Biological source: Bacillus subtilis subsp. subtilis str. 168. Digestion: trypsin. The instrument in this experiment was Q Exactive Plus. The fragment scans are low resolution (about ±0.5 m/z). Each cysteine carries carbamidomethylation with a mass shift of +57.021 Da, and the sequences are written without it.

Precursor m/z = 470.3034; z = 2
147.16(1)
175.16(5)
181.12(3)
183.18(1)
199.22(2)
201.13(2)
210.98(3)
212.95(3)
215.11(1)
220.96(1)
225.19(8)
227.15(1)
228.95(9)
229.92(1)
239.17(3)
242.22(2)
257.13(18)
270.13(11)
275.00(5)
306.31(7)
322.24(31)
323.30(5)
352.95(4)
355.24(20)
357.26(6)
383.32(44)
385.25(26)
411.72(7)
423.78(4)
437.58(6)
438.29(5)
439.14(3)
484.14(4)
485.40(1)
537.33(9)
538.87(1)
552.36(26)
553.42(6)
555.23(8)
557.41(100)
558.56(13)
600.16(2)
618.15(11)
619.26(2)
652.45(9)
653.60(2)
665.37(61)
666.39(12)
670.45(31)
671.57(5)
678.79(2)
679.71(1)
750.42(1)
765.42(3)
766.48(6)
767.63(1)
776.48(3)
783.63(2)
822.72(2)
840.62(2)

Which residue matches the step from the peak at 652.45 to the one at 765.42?
The gap comes to 112.97. The residue that fits is leucine or isoleucine (L/I), residue mass 113.08.

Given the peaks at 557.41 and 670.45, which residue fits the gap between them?
The gap is 113.04, which matches leucine or isoleucine (L/I), residue mass 113.08.

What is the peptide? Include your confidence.
1. VGLLTAPLR (confidence 0.99)

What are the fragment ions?
y5 = 557.41, b4 = 383.32, y6 = 670.45, y3 = 385.25, y5+i = 558.56, b3 = 270.13, b7 = 652.45, y4²⁺ = 228.95, b6-H2O = 537.33, b6 = 555.23, y7-NH3 = 766.48, y4-H2O = 438.29, y1 = 175.16, y6+i = 671.57, b8 = 765.42, y7 = 783.63, y8 = 840.62, b7+i = 653.60, y7-NH3+i = 767.63

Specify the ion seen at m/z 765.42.
The peak at m/z 765.42 is the ion b8, which here means the first 8 residues (VGLLTAPL), charge 1+.

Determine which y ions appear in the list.
y1, y3, y4, y5, y6, y7 and y8.